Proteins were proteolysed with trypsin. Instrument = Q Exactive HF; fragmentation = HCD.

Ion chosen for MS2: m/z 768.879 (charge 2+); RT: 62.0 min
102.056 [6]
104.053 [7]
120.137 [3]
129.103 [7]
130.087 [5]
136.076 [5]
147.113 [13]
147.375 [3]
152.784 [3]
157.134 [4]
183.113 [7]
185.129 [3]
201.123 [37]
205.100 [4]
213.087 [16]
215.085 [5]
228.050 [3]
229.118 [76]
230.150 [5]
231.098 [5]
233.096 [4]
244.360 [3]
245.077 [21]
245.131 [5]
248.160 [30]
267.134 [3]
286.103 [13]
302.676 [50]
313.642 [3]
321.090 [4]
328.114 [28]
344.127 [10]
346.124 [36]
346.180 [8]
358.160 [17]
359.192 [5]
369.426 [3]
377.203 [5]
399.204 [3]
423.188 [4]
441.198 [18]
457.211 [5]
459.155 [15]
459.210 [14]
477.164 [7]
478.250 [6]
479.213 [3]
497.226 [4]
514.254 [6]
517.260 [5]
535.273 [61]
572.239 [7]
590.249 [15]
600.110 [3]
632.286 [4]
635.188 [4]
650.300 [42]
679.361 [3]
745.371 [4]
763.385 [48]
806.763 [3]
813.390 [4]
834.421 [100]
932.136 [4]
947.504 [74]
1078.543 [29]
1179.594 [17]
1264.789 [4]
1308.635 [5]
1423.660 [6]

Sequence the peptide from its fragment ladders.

The neutral mass of the precursor (m/z 768.879, 2+) is 1535.743 Da.

The y-ion series, read from the C-terminus, with a start of 19.018 (water plus a proton):
y1 147.113: +128.095 = K
y2 248.160: +101.047 = T
y3 377.203: +129.043 = E
y4 478.250: +101.047 = T
y5 535.273: +57.023 = G
y6 650.300: +115.027 = D
y7 763.385: +113.085 = L/I
y8 834.421: +71.036 = A
y9 947.504: +113.083 = L/I
y10 1078.543: +131.039 = M
y11 1179.594: +101.051 = T
y12 1308.635: +129.041 = E
y13 1423.660: +115.025 = D
Gap between the last y ion and the whole peptide (MH+): 113.09 = L/I

Beginning at a proton (1.007), read the b ions from the N-terminus:
b2 229.118: +228.111 = possibly D + L/I, or E + V, or M + P
b3 358.160: +129.042 = E
b4 459.210: +101.050 = T
b5 590.249: +131.039 = M

Matched peptide: IDETMLALDGTETK. Calculated mass: 1535.739 Da. The mass differences alone cannot distinguish L from I.

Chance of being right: 99%
Peak annotations: 834.421 y(8); 229.118 b(2); 947.504 y(9); 535.273 y(5); 763.385 y(7); 650.300 y(6); 201.123 a(2); 346.124 int DET; 248.160 y(2); 1078.543 y(10); 328.114 int DET-H2O; 245.077 int DE; 441.198 b(4)-H2O; 358.160 b(3); 1179.594 y(11); 213.087 int ET-H2O; 590.249 b(5); 459.210 b(4); 147.113 y(1); 346.180 int TML; 572.239 b(5)-H2O; 129.103 y(1)-H2O; 104.053 immonium M; 477.164 int DETM; 1423.660 y(13); 478.250 y(4); 102.056 immonium E; 359.192 y(3)-H2O; 231.098 int ET; 245.131 int ML; 230.150 y(2)-H2O; 377.203 y(3); 130.087 y(1)-NH3; 215.085 int TM-H2O; 1308.635 y(12); 517.260 y(5)-H2O; 632.286 y(6)-H2O; 233.096 int TM; 745.371 y(7)-H2O; 205.100 int TM-CO; 157.134 int LA-CO; 185.129 int LA